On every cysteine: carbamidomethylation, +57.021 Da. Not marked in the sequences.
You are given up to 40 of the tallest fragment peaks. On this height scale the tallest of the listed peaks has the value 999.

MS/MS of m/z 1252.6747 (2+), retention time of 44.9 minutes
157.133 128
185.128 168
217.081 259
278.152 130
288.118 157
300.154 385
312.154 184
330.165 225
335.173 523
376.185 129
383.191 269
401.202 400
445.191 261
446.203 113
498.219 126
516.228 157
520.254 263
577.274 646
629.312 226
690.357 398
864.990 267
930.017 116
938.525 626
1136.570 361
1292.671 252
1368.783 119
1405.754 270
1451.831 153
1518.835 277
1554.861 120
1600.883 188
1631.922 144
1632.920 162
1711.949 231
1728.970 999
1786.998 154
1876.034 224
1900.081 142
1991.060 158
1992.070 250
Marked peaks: 1728.970 (y16), 577.274 (y6), 938.525 (y17(2+)), 335.173 (y3), 401.202 (b4), 690.357 (y7), 300.154 (b3), 1136.570 (y11), 1518.835 (y14), 1405.754 (y13), 383.191 (b4-18), 864.990 (y16(2+)), 520.254 (y5), 445.191 (internal-DTLD), 217.081 (internal-DT), 1292.671 (y12), 1992.070 (y18 M+1), 1711.949 (y16-17), 629.312 (b6), 330.165 (internal-DTL), 1876.034 (y17), 312.154 (internal-DTL-18), 185.128 (b2), 1632.920 (y15 M+1), 1991.060 (y18), 288.118 (internal-ADT), 1631.922 (y15), 278.152 (y2), 376.185 (internal-LDF), 157.133 (a2), 1368.783 (b12), 930.017 (y17-17(2+)), 446.203 (y4-17)
Best match: LADTLDFPLLIRPSYVLGGQGMK - 0.99
Modifications: none
Formula: C115H186N28O32S
Theoretical neutral mass: 2503.3509 Da
Matched intensity: 90%
Backbone bonds with an ion: 16 of 22
Source protein: Carbamoyl-phosphate synthase, large subunit (carB, A5FNT7)
Protein's organism: Flavobacterium johnsoniae
Observed mass: 2503.335 Da
Order not fixed by the main ion series: L1-A2, P13-V16, G19-Q20, M22-K23

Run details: The sample was prepared from Flavobacterium johnsoniae UW101. Conditions of this sample: strain: UW101; material: soluble fraction; extract: SDS-PAGE gel bands, trypsin digest. Proteins were subjected to digestion with trypsin. Instrument = Orbitrap Fusion Lumos.